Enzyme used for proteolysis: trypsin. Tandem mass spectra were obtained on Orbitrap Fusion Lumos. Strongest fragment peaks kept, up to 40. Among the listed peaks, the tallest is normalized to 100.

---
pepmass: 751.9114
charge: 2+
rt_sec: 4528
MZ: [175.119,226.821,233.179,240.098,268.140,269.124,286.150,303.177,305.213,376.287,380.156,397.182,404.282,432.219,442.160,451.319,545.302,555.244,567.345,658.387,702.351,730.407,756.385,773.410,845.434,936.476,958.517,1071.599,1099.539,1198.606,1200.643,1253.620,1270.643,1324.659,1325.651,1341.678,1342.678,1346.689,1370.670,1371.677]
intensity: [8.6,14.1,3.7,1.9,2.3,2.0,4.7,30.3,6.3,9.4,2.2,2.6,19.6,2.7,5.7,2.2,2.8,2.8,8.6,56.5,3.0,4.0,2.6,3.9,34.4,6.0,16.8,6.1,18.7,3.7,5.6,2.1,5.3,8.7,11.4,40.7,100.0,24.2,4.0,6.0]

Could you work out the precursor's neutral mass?
Applying (m/z − 1.00728) × 2 yields 1501.808 Da.

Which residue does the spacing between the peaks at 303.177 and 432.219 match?
A difference of 129.042 is observed; it matches glutamate (E), residue mass 129.043.

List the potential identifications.
[TMTpro]-VYYDLLEQR [secure, 99%]

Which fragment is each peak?
ion	m/z
y1+	175.119
y2-NH3+	286.150
y2+	303.177
whole tag	305.213
a1+	376.287
b1+	404.282
y3+	432.219
int(YYD)	442.160
y4+	545.302
int(YYDL)	555.244
b2+	567.345
y5+	658.387
b3+	730.407
y6-NH3+	756.385
y6+	773.410
b4+	845.434
y7+	936.476
b5+	958.517
b6+	1071.599
y8+	1099.539
b7+	1200.643

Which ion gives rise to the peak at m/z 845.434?
The ion b4+ gives the peak at m/z 845.434; it corresponds to the first 4 residues (VYYD), charge 1+.

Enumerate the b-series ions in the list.
b1, b2, b3, b4, b5, b6 and b7.